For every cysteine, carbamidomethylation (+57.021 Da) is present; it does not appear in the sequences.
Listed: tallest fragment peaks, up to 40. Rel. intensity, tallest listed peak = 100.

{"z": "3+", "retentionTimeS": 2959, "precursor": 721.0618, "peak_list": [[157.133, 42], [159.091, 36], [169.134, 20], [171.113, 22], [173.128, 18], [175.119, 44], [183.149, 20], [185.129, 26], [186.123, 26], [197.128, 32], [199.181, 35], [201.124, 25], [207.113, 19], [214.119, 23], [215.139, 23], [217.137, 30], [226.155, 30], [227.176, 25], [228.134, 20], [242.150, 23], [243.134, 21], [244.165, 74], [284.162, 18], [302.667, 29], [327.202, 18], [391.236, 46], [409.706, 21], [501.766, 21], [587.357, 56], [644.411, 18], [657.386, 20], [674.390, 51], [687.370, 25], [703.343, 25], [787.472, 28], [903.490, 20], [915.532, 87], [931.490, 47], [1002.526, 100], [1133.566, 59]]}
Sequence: KGVSFDSPIAMLGALSPVFPK [confident, 99%]
Modifications: none
Error: -0.8 ppm
Share of listed intensity explained: 69%
Bond coverage: 11 of 20
Species: Echinococcus multilocularis
Precursor neutral mass: 2160.164 Da
Order not shown by the fragments: K1-G2, V3-P8, G13-A14, P17-V18, P20-K21
Fragment annotation: 244.165 = y2, 391.236 = y3, 587.357 = y5, 674.390 = y6, 787.472 = y7, 915.532 = y9, 186.123 = b2, 409.706 = b8++, 931.490 = b9, 1002.526 = b10, 501.766 = b10++, 1133.566 = b11, 226.155 = y2-H2O, 703.343 = b7-H2O, 903.490 = a9, 157.133 = int IA-CO, 169.134 = int PV-CO, 171.113 = int LG, 173.128 = int LS-CO, 185.129 = int IA, 197.128 = int PV, 201.124 = int LS, 242.150 = int LGA, 284.162 = int SPV

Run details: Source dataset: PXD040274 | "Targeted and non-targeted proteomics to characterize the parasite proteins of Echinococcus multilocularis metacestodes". The sample comes from Echinococcus multilocularis. The proteins had been digested by trypsin. Method used for fragmentation: HCD.